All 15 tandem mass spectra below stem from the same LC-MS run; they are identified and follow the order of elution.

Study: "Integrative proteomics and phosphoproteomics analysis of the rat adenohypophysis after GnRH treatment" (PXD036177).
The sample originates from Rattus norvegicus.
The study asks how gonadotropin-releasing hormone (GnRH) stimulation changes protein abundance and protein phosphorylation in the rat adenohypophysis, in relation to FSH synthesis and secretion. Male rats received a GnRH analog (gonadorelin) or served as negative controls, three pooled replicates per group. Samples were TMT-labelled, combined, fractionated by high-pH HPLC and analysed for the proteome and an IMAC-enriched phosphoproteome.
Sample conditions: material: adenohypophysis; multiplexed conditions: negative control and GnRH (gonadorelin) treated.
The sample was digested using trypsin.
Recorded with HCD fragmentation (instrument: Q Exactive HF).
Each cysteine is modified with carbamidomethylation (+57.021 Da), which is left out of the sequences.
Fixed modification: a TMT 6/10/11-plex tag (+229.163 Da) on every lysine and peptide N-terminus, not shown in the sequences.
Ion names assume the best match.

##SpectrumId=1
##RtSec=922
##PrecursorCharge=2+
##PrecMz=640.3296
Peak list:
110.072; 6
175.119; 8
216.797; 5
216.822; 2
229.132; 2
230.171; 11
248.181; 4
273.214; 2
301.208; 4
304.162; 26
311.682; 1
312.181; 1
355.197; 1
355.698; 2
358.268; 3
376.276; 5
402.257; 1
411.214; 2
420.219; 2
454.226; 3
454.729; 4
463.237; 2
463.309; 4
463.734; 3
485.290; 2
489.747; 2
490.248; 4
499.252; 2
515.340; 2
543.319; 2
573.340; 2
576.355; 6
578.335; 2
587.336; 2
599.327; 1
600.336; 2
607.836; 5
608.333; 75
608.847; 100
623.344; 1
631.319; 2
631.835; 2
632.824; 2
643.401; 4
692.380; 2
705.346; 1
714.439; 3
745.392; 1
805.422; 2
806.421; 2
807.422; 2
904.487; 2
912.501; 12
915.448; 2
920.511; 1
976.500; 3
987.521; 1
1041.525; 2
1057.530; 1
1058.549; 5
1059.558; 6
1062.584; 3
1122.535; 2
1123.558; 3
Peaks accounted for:
175.119 y1+
304.162 y2+
301.208 b1+
402.257 b2+
515.340 b3+
643.401 b4+
714.439 b5+
976.500 b7+
912.501 b7-CH4SO+
273.214 a1+
608.333 p-CH4SO++
230.171 intact tag
Suggested sequence: ATLQAM[+15.9949]DER
Confidence: fairly high, 90%
Close rivals: none close

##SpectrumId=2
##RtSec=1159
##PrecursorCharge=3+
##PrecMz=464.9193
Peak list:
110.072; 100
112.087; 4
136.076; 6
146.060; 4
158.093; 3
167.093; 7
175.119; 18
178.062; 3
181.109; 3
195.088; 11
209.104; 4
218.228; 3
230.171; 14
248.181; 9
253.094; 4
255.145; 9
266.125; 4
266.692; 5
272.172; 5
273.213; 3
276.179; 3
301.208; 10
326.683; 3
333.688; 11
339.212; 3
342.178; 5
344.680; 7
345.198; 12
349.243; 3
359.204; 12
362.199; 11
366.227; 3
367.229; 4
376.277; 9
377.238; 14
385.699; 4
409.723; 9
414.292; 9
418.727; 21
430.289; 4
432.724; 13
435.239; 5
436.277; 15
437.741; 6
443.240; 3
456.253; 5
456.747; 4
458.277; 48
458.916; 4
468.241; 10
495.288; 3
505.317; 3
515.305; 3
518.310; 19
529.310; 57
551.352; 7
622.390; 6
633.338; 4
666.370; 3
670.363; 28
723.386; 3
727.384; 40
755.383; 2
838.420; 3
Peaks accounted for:
175.119 y1+
272.172 y2+
359.204 y3+
529.310 y5+
666.370 y6+
333.688 y6++
723.386 y7+
362.199 y7++
838.420 y8+
345.198 b1+
458.277 b2+
670.363 b4+
727.384 b5+
432.724 b6++
468.241 b7++
158.093 y1-NH3+
255.145 y2-NH3+
342.178 y3-NH3+
430.289 a2+
458.916 p-H2O+++
167.093 internal GH-CO
181.109 internal HA-CO
195.088 internal GH
209.104 internal HA
266.125 internal GHA
110.072 immonium H
112.087 immonium R-NH3
230.171 intact tag
Suggested sequence: DLPDGHAVSPR
Confidence: high, 99%
Close rivals: none close

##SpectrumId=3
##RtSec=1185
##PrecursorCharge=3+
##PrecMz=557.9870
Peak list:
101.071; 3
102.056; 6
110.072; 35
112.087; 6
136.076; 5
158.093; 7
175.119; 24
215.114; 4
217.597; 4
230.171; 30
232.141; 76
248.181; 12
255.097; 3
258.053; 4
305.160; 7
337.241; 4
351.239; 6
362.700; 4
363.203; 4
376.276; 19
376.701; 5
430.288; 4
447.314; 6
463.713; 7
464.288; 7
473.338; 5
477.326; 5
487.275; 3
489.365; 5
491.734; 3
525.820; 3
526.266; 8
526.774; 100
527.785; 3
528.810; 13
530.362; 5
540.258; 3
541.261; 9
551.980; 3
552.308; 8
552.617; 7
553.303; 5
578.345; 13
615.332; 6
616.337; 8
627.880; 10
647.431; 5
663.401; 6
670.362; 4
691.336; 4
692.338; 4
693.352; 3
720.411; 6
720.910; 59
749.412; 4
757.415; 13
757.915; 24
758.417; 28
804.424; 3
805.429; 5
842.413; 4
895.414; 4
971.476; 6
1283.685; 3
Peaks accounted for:
175.119 y1+
232.141 y2+
616.337 y6+
971.476 y9+
351.239 b3++
464.288 b5++
528.810 b6++
578.345 b7++
627.880 b8++
663.401 b9++
720.910 b10++
749.412 b11++
158.093 y1-NH3+
215.114 y2-NH3+
551.980 p-H2O+++
552.308 p-NH3+++
102.056 immonium E
112.087 immonium R-NH3
230.171 intact tag
Suggested sequence: GGKPEEVVADGR
Confidence: high, 99%
Close rivals: none close

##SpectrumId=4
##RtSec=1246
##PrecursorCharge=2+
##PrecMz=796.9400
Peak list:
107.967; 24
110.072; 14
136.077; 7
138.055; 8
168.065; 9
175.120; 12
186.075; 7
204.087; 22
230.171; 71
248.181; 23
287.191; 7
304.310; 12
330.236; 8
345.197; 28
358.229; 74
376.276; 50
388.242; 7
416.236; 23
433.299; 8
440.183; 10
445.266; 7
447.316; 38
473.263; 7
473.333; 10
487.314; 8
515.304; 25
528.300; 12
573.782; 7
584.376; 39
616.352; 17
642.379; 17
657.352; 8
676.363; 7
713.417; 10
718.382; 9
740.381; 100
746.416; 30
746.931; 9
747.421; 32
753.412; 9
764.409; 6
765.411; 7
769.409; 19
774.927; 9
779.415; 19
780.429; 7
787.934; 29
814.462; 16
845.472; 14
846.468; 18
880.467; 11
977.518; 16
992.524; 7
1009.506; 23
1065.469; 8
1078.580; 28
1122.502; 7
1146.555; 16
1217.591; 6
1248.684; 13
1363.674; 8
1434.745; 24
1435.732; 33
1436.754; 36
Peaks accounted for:
376.276 y1+
447.316 y2+
584.376 y3+
713.417 y4+
814.462 y5+
977.518 y6+
1078.580 y7+
1248.684 y9+
345.197 b1+
416.236 b2+
515.304 b3+
616.352 b4+
779.415 b5+
880.467 b6+
1009.506 b7+
1146.555 b8+
573.782 b8++
1217.591 b9+
388.242 a2+
487.314 a3+
787.934 p-H2O++
110.072 immonium H
136.077 immonium Y
230.171 intact tag
Suggested sequence: DAVTYTEHAK
Confidence: high, 99%
Close rivals: none close

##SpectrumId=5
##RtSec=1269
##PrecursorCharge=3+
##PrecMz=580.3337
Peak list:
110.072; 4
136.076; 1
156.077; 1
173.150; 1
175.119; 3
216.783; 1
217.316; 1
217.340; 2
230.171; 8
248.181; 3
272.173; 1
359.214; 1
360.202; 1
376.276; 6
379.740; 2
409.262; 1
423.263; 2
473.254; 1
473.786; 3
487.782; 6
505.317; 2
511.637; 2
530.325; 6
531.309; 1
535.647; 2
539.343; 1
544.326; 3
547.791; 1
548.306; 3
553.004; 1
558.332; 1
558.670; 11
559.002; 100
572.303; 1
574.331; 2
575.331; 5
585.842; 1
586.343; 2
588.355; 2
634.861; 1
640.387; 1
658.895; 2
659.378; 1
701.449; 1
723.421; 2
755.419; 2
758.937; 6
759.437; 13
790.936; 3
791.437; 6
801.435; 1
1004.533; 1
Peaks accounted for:
376.276 y1+
505.317 y2+
359.214 b1+
423.263 b3++
487.782 b4++
544.326 b5++
588.355 y3-CH4SO+
559.002 p-CH4SO+++
574.331 p-H2O+++
230.171 intact tag
Suggested sequence: EKEELM[+15.9949]EK
Confidence: fairly high, 90%
Close rivals: none close

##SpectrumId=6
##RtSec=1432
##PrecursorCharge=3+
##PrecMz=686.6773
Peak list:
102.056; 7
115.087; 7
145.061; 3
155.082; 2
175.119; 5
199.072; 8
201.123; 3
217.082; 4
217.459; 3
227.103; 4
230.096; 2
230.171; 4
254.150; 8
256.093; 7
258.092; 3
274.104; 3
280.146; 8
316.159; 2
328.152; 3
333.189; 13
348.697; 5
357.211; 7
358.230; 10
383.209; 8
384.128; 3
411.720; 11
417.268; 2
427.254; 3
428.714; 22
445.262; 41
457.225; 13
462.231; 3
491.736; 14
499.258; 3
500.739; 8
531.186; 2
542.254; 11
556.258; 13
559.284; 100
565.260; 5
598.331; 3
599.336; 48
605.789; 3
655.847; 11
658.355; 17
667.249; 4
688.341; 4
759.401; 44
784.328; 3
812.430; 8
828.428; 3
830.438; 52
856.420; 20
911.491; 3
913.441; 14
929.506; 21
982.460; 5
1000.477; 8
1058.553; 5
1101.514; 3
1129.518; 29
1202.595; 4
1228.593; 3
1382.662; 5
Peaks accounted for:
175.119 y1+
333.189 y3+
462.231 y4+
559.284 y5+
280.146 y5++
658.355 y6+
759.401 y7+
830.438 y8+
929.506 y9+
1058.553 y10+
1202.595 y12+
358.230 b1+
445.262 b2+
599.336 b4+
856.420 b6+
913.441 b7+
1000.477 b8+
1129.518 b9+
1228.593 b10+
316.159 y3-NH3+
542.254 y5-NH3+
812.430 y8-H2O+
911.491 y9-H2O+
427.254 b2-H2O+
982.460 b8-H2O+
1382.662 b12-H2O+
417.268 a2+
828.428 a6+
145.061 internal GS
155.082 internal PG
199.072 internal SE-H2O
201.123 internal TV
217.082 internal SE
227.103 internal PE
230.096 internal PC-CO
256.093 internal GSE-H2O
258.092 internal PC
274.104 internal GSE
328.152 internal PET
531.186 internal PCGSE
102.056 immonium E
230.171 intact tag
Suggested sequence: QSPGPCGSEVATVPETGR
Confidence: high, 99%
Close rivals: none close

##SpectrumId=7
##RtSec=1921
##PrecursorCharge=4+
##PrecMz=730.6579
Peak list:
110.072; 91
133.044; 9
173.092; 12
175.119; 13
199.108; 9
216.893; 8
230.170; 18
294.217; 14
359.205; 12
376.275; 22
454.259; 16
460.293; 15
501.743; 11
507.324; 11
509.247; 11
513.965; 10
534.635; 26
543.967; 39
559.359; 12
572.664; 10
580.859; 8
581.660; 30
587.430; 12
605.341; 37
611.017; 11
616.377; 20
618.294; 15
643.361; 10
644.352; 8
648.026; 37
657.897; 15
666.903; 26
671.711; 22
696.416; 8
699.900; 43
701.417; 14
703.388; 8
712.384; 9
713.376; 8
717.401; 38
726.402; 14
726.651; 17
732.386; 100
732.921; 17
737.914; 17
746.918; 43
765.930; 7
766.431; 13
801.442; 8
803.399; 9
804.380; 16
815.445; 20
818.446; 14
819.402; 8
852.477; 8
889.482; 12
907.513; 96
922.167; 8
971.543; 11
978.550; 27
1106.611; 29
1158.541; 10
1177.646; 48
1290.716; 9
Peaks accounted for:
175.119 y1+
460.293 y4+
559.359 y5+
696.416 y6+
907.513 y8+
454.259 y8++
978.550 y9+
1106.611 y10+
1177.646 y11+
587.430 b1+
294.217 b1++
507.324 b5++
580.859 b6++
616.377 b7++
666.903 b8++
746.918 b9++
815.445 b10++
543.967 b10+++
581.660 b11+++
605.341 b12+++
971.543 b13++
648.026 b13+++
671.711 b14+++
657.897 b8-H2O++
737.914 b9-H2O++
726.402 p-NH3++++
173.092 internal AT
110.072 immonium H
133.044 immonium C(cam)
230.170 intact tag
726.651 p-NH3++++ isotope
Suggested sequence: KPVTEFATCHLAQAPNHVVVSR
Confidence: high, 99%
Close rivals: none close

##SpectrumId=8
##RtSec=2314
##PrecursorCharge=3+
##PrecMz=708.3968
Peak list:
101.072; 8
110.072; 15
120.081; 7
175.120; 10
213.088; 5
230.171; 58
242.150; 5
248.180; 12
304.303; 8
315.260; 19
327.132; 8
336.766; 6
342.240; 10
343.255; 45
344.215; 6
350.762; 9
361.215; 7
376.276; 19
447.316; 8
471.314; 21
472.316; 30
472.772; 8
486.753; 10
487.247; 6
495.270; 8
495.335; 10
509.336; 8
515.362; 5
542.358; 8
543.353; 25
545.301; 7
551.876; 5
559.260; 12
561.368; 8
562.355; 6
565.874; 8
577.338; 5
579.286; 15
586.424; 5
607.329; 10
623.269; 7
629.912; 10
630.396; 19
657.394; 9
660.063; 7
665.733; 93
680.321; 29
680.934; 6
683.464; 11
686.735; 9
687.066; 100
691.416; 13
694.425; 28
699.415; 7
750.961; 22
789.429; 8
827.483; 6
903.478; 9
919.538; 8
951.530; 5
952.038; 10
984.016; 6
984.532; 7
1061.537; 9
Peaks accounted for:
175.120 y1+
623.269 y5+
343.255 b1+
350.762 b2++
509.336 b5++
565.874 b6++
630.396 b7++
694.425 b8++
750.961 b9++
315.260 a1+
687.066 p-CH4SO+++
101.072 immonium Q
230.171 intact tag
Suggested sequence: LKPGYLEQLPGM[+15.9949]M[+15.9949]R
Confidence: high, 98%
Close rivals: none close

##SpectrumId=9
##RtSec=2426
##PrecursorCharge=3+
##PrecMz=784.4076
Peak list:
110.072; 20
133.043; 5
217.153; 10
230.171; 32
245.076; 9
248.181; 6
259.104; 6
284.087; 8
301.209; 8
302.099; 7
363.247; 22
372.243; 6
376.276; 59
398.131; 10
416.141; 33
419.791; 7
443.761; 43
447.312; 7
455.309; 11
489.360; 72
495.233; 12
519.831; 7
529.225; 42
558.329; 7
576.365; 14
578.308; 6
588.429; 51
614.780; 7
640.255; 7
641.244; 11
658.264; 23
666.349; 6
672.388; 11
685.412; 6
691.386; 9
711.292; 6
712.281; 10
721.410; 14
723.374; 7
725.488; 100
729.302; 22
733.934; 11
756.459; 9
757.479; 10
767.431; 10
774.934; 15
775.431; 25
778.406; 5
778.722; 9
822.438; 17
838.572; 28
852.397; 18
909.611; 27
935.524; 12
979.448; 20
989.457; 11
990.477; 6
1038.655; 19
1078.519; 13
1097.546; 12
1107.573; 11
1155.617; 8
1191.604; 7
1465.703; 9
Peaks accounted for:
443.761 y5++
1155.617 y8+
578.308 y8++
301.209 b1+
372.243 b2+
558.329 b3+
822.438 b5+
935.524 b6+
1465.703 b11+
778.406 p-H2O+++
133.043 immonium C(cam)
230.171 intact tag
Suggested sequence: AAWYTLTCPGDKPCPR
Confidence: fairly high, 90%
Close rivals: none close

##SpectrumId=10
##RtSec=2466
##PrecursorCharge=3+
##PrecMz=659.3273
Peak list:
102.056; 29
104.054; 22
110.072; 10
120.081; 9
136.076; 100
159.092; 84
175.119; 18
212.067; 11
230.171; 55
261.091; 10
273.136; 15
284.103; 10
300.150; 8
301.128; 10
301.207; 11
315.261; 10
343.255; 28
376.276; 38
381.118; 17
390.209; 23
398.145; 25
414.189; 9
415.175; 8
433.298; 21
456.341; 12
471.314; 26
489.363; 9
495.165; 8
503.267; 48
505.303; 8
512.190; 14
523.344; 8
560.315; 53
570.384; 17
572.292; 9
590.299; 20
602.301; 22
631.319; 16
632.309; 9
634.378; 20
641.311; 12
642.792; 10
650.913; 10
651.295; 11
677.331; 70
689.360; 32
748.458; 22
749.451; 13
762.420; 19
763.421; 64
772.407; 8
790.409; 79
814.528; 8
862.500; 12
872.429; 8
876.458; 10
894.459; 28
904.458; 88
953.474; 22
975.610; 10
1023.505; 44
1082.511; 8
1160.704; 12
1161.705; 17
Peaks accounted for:
175.119 y1+
390.209 y3+
560.315 y5+
689.360 y6+
790.409 y7+
953.474 y8+
1082.511 y9+
343.255 b1+
471.314 b2+
634.378 b3+
763.421 b4+
894.459 b5+
1023.505 b6+
876.458 b5-H2O+
315.261 a1+
102.056 immonium E
104.054 immonium M
136.076 immonium Y
230.171 intact tag
Suggested sequence: IQYEMEYTEGISQR
Confidence: high, 99%
Close rivals: none close

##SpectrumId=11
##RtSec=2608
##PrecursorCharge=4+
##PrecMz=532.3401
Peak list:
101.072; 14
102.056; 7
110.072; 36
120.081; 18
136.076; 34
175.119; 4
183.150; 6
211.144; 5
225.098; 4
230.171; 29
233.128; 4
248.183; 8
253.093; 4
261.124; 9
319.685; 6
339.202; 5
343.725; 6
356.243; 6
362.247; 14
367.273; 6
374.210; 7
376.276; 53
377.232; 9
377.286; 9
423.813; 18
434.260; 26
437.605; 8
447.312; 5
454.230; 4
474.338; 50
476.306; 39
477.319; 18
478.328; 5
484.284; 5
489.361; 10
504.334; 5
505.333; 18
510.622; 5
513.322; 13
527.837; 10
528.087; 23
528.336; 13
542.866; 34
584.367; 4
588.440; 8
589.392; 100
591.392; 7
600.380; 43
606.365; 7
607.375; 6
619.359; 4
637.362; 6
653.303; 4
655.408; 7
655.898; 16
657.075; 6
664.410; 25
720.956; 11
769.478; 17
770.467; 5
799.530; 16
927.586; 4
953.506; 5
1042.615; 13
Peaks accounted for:
376.276 y1+
367.273 y2++
423.813 y3++
474.338 y4++
542.866 y5++
362.247 y5+++
600.380 y6++
664.410 y7++
720.956 y8++
769.478 y9++
513.322 y9+++
476.306 b2+
589.392 b3+
799.530 b5+
927.586 b6+
1042.615 b7+
655.408 y7-H2O++
655.898 y7-NH3++
527.837 p-H2O++++
528.087 p-NH3++++
183.150 internal LP-CO
211.144 internal LP
225.098 internal DH-CO
253.093 internal DH
339.202 internal PLQ
454.230 internal PLQD
101.072 immonium Q
110.072 immonium H
120.081 immonium F
230.171 intact tag
528.336 p-NH3++++ isotope
Suggested sequence: FVLPLQDHTIKK
Confidence: high, 99%
Close rivals: none close

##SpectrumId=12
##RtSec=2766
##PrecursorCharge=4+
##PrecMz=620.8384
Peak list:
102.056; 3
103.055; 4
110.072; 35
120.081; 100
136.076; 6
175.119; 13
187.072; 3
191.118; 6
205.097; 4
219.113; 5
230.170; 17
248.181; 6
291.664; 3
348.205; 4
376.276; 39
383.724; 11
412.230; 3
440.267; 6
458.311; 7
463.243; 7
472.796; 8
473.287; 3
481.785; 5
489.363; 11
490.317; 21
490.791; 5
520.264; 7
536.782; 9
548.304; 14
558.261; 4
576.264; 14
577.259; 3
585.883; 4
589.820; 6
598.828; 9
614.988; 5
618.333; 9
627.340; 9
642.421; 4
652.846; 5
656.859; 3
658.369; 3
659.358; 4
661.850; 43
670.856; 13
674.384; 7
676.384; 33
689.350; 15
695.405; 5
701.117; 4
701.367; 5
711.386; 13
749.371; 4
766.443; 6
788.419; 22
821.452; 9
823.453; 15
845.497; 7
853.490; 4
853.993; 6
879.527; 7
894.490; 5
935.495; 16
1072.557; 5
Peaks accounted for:
376.276 y1+
490.317 y2+
676.384 y4+
823.453 y5+
412.230 y5++
894.490 y6+
291.664 b3++
695.405 b4+
348.205 b4++
766.443 b5+
383.724 b5++
879.527 b6+
440.267 b6++
490.791 b7++
548.304 b8++
598.828 b9++
627.340 b10++
670.856 b11++
658.369 y4-H2O+
659.358 y4-NH3+
481.785 b7-H2O++
589.820 b9-H2O++
618.333 b10-H2O++
661.850 b11-H2O++
711.386 b12-H2O++
187.072 internal GE
191.118 internal FA-CO
205.097 internal FG
219.113 internal FA
102.056 immonium E
110.072 immonium H
120.081 immonium F
230.170 intact tag
Suggested sequence: NHTLALTDTGSVFAFGENK
Confidence: high, 99%
Close rivals: none close
Another precursor seems to contribute: ACDLVHNFTDAVIR/3 at m/z 620.66, with y1+ 175.119, y4+ 458.311, b3+ 576.264, y6+ 674.384, b4+ 689.350, b5+ 788.419, y7+ 821.452, y8+ 935.495, y9+ 1072.557

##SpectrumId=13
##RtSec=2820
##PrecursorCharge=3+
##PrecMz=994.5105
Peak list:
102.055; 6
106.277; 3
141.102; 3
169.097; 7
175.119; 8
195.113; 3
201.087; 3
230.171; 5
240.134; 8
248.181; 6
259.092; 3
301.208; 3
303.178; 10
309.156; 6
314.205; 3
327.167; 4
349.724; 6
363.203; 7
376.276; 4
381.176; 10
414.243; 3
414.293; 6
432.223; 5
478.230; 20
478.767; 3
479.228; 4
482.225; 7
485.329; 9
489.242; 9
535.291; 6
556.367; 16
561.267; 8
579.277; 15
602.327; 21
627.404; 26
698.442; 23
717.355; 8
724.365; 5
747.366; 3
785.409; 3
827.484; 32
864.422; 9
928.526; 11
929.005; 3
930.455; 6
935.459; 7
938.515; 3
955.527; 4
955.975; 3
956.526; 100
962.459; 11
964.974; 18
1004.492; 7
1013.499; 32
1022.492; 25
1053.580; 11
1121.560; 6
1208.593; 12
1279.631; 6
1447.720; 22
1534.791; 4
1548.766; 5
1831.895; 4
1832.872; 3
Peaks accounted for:
175.119 y1+
303.178 y2+
432.223 y3+
489.242 y4+
602.327 y5+
717.355 y6+
864.422 y7+
935.459 y8+
1022.492 y9+
1121.560 y10+
1208.593 y11+
1279.631 y12+
1447.720 y14+
724.365 y14++
1548.766 y15+
1831.895 y18+
964.974 y19++
1013.499 y20++
301.208 b1+
414.293 b2+
485.329 b3+
556.367 b4+
627.404 b5+
698.442 b6+
827.484 b7+
956.526 b8+
1053.580 b9+
1534.791 b14+
955.975 y19-H2O++
938.515 b8-H2O+
928.526 a8+
141.102 internal PA-CO
169.097 internal PA
195.113 internal PP
201.087 internal AE
240.134 internal PAA
259.092 internal EE
327.167 internal PAAS
363.203 internal PPPA
381.176 internal PPAD
478.230 internal PPPAD
482.225 internal PPADT
579.277 internal PPPADT
102.055 immonium E
230.171 intact tag
Suggested sequence: ALAAAAEEPPPADTPAASVSAFDLGEQR
Confidence: high, 99%
Close rivals: none close

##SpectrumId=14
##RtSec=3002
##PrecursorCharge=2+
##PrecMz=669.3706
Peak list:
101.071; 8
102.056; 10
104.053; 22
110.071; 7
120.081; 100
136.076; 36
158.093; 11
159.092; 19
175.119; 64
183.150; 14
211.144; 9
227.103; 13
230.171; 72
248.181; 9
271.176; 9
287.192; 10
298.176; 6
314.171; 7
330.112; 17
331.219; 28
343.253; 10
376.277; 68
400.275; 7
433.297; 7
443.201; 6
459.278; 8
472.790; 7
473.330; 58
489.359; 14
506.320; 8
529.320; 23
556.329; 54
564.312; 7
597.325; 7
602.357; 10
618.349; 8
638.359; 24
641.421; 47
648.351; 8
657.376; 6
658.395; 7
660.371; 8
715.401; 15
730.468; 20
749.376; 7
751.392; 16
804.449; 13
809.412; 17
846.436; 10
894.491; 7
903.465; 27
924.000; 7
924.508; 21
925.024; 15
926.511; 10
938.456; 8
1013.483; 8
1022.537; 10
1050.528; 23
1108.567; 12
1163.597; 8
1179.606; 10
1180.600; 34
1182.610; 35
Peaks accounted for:
175.119 y1+
809.412 y6+
938.456 y7+
287.192 b1+
400.275 b2+
529.320 b3+
715.401 b4+
846.436 b5+
903.465 b6+
1050.528 b7+
158.093 y1-NH3+
271.176 y2-NH3+
1022.537 a7+
102.056 immonium E
104.053 immonium M
120.081 immonium F
159.092 immonium W
230.171 intact tag
Suggested sequence: GLEWMGFIR
Confidence: high, 99%
Close rivals: none close

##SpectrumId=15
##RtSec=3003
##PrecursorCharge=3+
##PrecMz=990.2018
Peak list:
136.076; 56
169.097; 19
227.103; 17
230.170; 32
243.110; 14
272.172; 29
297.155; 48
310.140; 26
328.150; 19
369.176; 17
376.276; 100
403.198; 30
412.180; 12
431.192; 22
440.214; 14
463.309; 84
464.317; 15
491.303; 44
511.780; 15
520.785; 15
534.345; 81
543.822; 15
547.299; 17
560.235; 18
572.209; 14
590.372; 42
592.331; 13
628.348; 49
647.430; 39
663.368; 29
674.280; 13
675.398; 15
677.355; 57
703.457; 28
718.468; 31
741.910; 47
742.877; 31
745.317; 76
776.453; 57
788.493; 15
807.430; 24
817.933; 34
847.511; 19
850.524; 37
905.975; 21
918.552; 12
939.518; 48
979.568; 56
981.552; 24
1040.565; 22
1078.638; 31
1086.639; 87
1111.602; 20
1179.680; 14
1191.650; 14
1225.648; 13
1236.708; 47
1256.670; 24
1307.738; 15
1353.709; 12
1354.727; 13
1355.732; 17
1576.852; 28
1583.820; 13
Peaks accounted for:
272.172 y2+
1256.670 y10+
1355.732 y11+
628.348 b9++
741.910 b11++
807.430 b12++
230.170 intact tag
Suggested sequence: LREPLSSQDVQMVTENWLVLEPR
Confidence: fairly high, 90%
Close rivals: none close
Another precursor seems to contribute: SFQALYTANQMVNICDPAQPETYPAAEALASK/4 at m/z 990.26, with y1+ 376.276, y2+ 463.309, y3+ 534.345, b3+ 592.331, y4+ 647.430, b4+ 663.368, y5+ 718.468, b5+ 776.453, y6+ 847.511, y7+ 918.552, b6+ 939.518, b7+ 1040.565, y9+ 1086.639, b8+ 1111.602, b9+ 1225.648, b10+ 1353.709, y13+ 1576.852, b12+ 1583.820